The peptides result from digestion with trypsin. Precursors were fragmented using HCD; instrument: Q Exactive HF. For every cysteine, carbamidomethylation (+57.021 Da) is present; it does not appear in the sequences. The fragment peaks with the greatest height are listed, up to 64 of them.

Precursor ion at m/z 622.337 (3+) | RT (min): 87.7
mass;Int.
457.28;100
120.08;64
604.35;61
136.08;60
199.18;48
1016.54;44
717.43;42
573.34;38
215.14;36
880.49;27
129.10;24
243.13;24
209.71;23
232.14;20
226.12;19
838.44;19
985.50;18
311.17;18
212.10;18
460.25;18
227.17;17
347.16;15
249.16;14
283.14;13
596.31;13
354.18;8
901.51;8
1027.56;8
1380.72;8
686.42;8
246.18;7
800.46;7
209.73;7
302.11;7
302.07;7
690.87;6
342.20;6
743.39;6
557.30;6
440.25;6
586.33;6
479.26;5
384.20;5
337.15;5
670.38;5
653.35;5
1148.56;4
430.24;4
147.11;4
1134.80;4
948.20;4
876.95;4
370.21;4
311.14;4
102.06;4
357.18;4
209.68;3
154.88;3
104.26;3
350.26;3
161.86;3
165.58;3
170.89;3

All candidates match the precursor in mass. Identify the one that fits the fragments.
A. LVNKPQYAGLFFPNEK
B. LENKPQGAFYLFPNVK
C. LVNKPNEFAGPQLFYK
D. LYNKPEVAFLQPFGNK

Answer: B, LENKPQGAFYLFPNVK. Series b and y, matched ions: 1 for A, 15 for B, 1 for C and 1 for D.

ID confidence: confident
Annotated peaks:
102.06 → immonium E
120.08 → immonium F
129.10 → y1-18
136.08 → immonium Y
147.11 → y1
212.10 → internal-PN
215.14 → a2
226.12 → internal-PQ
243.13 → b2
246.18 → y2
283.14 → internal-PQG
311.14 → internal-FY
311.17 → internal-PNV
354.18 → internal-PQGA
357.18 → b3
384.20 → b7(2+)
440.25 → y4-17
457.28 → y4
604.35 → y5
690.87 → y12(2+)
717.43 → y6
838.44 → b8
880.49 → y7
985.50 → b9
1027.56 → y8
1148.56 → b10
1380.72 → y12